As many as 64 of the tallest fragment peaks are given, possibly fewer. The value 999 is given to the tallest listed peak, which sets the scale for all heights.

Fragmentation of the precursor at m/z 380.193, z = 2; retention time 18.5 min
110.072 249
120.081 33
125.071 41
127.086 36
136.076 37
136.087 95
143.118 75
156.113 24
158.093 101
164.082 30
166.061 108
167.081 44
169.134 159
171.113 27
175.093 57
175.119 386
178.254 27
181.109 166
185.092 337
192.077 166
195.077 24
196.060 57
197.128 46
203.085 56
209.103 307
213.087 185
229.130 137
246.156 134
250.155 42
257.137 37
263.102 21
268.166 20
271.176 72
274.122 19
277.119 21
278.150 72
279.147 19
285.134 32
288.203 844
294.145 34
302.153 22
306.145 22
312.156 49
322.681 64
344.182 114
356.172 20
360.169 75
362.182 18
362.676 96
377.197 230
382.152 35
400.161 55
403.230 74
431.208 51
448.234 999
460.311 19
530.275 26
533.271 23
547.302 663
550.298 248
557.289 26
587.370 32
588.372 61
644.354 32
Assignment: DPVAMAR
Reliability: 0.90
Elemental formula: C31H54N10O10S
Monoisotopic mass: 758.3745 Da
Intensity explained: 53%
Precursor neutral mass: 758.371 Da
Peak identities: 143.118 [internal VA-CO] | 158.093 [y(1)-NH3] | 169.134 [internal PV-CO] | 171.113 [internal VA] | 175.119 [y(1)] | 185.092 [a(2)] | 195.077 [b(2)-H2O] | 197.128 [internal PV] | 203.085 [internal AM] | 213.087 [b(2)] | 229.130 [y(2)-NH3] | 246.156 [y(2)] | 268.166 [internal PVA] | 274.122 [internal AMA] | 294.145 [b(3)-H2O] | 302.153 [internal VAM] | 312.156 [b(3)] | 322.681 [y(6)(2+)] | 360.169 [y(3)-NH3] | 377.197 [y(3)] | 431.208 [y(4)-NH3] | 448.234 [y(4)] | 530.275 [y(5)-NH3] | 547.302 [y(5)] | 644.354 [y(6)]

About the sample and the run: In terms of species, the sample is from Moorella thermoacetica ATCC 39073. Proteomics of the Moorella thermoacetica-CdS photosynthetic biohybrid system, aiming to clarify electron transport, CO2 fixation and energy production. Recorded for this sample: strain: ATCC 39073. Proteins were subjected to digestion with trypsin. Setup: Orbitrap Fusion Lumos, HCD.